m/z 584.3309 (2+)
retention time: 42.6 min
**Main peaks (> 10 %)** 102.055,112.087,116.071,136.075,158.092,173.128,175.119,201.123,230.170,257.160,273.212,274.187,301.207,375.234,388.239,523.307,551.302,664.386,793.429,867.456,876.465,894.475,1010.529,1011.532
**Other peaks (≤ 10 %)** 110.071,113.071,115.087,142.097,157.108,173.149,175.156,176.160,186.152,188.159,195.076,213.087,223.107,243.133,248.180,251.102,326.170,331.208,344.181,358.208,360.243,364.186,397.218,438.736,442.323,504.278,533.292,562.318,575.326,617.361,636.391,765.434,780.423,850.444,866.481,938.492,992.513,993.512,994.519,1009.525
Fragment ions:
ion	m/z
y1 +R	175.119
y2 +V	274.187
y3 +T	375.234
y4 +E	504.278
y5 +L	617.361
y6 +Y	780.423
y7 +S	867.456
b1 +(+229.16)-A	301.207
b2 +S	388.239
b3 +Y	551.302
b4 +L	664.386
b5 +E	793.429
b6 +T	894.475
y1-H2O	157.108
y1-NH3	158.092
y2-NH3	257.160
y3-NH3	358.208
b3-H2O	533.292
b6-H2O	876.465
a1	273.212
a2	360.243
a3	523.307
a4	636.391
a5	765.434
a6	866.481
precursor-H2O(2+)	575.326
internal TV-CO	173.128
internal TV	201.123
internal SY-CO	223.107
internal LE	243.133
internal SY	251.102
internal LET-H2O	326.170
internal LET	344.181
internal SYL	364.186
imm E	102.055
imm R-NH3	112.087
imm Y	136.075
intact tag	230.170
Assignment: (+229.16)-ASYLETVR
How sure: confident
PTMs: a TMT 6/10/11-plex tag on the N-terminus | Monoisotopic mass: 1166.6498 Da | Cleavages seen: 7 of 7 | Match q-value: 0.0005 | Protein match: Keratin 18a, tandem duplicate 1 (krt18a.1, I3JRH6) | Position in protein: 113-120 | Species: Oreochromis niloticus | Residues whose order the peaks leave open: none

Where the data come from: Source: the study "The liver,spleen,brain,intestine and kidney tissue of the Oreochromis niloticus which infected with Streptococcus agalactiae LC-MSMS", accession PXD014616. The origin of the sample is Oreochromis niloticus niloticus. Proteins were proteolysed with trypsin. Instrument: Q Exactive (fragmentation by HCD).